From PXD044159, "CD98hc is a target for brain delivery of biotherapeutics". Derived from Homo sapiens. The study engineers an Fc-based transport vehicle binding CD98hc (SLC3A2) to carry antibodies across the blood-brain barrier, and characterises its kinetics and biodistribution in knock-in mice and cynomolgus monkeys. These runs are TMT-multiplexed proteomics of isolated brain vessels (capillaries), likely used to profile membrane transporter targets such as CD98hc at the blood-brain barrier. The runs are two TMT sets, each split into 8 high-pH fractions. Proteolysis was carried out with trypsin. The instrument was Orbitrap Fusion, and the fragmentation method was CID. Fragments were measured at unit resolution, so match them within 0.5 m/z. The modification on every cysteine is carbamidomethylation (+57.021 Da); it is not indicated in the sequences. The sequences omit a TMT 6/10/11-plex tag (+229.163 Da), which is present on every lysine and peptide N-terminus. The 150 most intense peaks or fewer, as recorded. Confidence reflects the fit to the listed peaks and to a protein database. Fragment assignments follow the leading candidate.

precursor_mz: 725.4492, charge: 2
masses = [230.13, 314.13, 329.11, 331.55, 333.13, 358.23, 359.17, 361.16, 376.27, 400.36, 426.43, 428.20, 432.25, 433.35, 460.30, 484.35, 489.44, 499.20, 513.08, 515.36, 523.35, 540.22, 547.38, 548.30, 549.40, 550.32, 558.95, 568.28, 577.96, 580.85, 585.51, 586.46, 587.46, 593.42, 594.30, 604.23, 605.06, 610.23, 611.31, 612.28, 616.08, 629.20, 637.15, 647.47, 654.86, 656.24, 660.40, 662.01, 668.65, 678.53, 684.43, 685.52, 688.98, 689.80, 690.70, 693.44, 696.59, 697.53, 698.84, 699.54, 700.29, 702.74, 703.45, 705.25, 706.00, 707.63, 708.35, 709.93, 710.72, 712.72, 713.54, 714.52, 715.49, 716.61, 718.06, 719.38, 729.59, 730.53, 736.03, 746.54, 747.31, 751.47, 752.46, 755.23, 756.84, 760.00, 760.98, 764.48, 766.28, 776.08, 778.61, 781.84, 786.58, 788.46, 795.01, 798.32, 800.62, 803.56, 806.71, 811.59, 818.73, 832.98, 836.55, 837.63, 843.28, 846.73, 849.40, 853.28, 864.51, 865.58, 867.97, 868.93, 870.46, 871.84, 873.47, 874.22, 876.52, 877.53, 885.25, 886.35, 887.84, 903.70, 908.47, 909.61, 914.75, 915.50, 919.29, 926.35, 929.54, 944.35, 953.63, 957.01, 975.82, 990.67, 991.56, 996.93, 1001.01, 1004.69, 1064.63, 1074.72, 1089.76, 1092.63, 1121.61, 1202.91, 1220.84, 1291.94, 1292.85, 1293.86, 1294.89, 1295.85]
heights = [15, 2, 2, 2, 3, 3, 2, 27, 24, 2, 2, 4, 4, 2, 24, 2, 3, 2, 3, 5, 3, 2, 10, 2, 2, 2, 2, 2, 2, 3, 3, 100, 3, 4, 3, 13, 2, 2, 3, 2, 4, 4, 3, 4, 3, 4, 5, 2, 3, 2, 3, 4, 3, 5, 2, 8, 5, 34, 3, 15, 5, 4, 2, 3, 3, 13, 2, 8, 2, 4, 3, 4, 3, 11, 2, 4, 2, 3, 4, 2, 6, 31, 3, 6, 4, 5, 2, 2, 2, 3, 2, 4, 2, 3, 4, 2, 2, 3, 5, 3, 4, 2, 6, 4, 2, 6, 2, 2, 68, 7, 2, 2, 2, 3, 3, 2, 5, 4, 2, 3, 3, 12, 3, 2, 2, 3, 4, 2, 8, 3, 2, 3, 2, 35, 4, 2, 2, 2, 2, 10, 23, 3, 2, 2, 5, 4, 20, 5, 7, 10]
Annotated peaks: 376.27 [y1] | 489.44 [y2] | 586.46 [y3] | 699.54 [y4] | 903.70 [y6] | 990.67 [y7] | 1089.76 [y8] | 361.16 [b1] | 460.30 [b2] | 547.38 [b3] | 604.23 [b4] | 751.47 [b5] | 864.51 [b6] | 1074.72 [b8] | 716.61 [prec-H2O++] | 548.30 [b3 M+1] | 587.46 [y3 M+1] | 605.06 [b4 M+1] | 752.46 [b5 M+1] | 865.58 [b6 M+1] | 991.56 [y7 M+1]
Rank 1: MVSGFIPLK
Match confidence: confident, 99%
Monoisotopic mass: 1448.8831 Da
Error: +0.5 ppm
Matched intensity: 47%
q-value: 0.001
Measured neutral mass: 1448.884 Da
Order not fixed by the main ion series: none